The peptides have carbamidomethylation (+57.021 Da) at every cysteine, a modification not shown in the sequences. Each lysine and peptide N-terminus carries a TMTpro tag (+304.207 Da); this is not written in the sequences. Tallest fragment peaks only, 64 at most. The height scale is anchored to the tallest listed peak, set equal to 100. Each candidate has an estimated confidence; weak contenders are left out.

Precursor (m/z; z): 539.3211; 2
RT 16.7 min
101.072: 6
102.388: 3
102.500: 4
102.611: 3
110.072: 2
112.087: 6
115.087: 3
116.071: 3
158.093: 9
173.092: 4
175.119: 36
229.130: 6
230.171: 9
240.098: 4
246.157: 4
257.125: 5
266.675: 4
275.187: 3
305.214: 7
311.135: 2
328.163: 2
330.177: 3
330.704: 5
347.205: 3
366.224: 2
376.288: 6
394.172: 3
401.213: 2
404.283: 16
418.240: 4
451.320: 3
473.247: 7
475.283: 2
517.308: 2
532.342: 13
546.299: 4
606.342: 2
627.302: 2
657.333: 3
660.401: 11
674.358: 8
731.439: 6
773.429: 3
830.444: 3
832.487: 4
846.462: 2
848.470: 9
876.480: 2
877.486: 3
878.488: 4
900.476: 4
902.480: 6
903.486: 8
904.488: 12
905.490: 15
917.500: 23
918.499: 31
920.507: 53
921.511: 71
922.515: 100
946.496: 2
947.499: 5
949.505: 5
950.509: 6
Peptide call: VQQATAR, probability 0.99
Modified residues: only the fixed ones
Monoisotopic mass: 1076.6263 Da
Error: +1.3 ppm
Explained intensity: 26%
Bond coverage: 6 of 6
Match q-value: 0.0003
Neutral mass: 1076.628 Da
Stretches of unproven order: none
Peaks accounted for:
175.119  y1 +R
246.157  y2 +A
347.205  y3 +T
418.240  y4 +A
546.299  y5 +Q
674.358  y6 +Q
404.283  b1 +V
532.342  b2 +Q
660.401  b3 +Q
731.439  b4 +A
832.487  b5 +T
158.093  y1-NH3
229.130  y2-NH3
330.177  y3-NH3
401.213  y4-NH3
657.333  y6-NH3
376.288  a1
328.163  int QQA
101.072  Imm-Q
112.087  Imm-R-NH3
305.214  tag ion

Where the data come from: The sample was sourced from Arabidopsis thaliana. Experimental condition: material: seedlings; medium: MS solid medium. Protein cleavage by trypsin. Spectra were recorded on Q Exactive HF using HCD fragmentation.